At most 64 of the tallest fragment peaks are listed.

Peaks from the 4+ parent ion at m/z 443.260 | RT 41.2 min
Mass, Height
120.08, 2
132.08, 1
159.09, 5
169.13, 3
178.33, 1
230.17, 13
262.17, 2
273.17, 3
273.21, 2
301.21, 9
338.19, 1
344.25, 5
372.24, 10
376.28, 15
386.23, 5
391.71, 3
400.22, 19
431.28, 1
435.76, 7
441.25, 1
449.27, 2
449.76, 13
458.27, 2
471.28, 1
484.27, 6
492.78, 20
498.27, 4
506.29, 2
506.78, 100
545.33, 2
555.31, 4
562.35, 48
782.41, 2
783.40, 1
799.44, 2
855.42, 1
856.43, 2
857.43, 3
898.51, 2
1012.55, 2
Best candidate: (tmt)-HRFEVNPVWK(tmt) 99%
Chemical formula: C78[13C]8H130N20[15N]2O18 | Calculated monoisotopic mass: 1769.0143 Da | Explained intensity: 74% | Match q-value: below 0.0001 | From protein: CTP synthase 1 (CTPS1, P17812) | Residues: 480-489 | Species: Homo sapiens | Precursor neutral mass: 1769.011 Da | Order not fixed by the main ion series: H1-R2, F3-E4
Labelled peaks:
ion	m/z
b6²⁺	506.78
y2	562.35
b4²⁺	400.22
y1	376.28
b5²⁺	449.76
intact tag	230.17
immonium W	159.09
b6-NH3²⁺	498.27
b7²⁺	555.31
y2-NH3²⁺	273.17
b4-NH3²⁺	391.71
immonium F	120.08
b4-NH3	782.41
b2²⁺	262.17
b5	898.51
y2-NH3	545.33
b6	1012.55
b4	799.44
b6³⁺	338.19
b5-NH3²⁺	441.25

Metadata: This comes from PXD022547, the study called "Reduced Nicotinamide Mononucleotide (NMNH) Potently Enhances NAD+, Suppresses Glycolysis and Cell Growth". The sample was sourced from Homo sapiens. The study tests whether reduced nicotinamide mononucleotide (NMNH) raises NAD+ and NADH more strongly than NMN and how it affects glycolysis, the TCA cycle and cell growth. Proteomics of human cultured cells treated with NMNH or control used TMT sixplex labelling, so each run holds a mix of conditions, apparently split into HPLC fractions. Sample conditions: material: cultured cells. The peptides come from proteins digested with trypsin. Acquisition: HCD on Orbitrap Fusion Lumos.